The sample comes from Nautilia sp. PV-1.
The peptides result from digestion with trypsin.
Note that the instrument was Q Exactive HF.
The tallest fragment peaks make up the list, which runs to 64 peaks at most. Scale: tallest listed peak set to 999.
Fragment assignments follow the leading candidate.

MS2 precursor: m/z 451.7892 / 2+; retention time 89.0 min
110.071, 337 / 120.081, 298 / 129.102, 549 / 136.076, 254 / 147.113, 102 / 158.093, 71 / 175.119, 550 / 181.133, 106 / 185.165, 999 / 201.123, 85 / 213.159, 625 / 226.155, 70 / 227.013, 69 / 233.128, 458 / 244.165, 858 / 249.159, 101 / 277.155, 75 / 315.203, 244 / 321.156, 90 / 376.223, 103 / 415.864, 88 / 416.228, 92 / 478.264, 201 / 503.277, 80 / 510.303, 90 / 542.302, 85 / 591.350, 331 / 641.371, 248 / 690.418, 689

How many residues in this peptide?
The peptide has 8 residues.

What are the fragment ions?
147.113 (y1); 244.165 (y2); 315.203 (y3); 478.264 (y4); 591.350 (y5); 690.418 (y6); 213.159 (b2); 129.102 (y1-18); 226.155 (y2-18); 185.165 (a2); 249.159 (internal-IY-28); 277.155 (internal-IY); 376.223 (internal-VIY); 136.076 (imm(Y))

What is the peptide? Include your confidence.
1. VLVIYAPK: confident

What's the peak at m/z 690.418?
Peak m/z 690.418 -> y6: the last 6 residues (VIYAPK), charge 1+.

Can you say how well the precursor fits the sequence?
The theoretical value, m/z 451.7891, yields a relative error of +0.2 ppm.

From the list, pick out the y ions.
y1, y2, y3, y4, y5 and y6.

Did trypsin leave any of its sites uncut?
Missed sites: 0.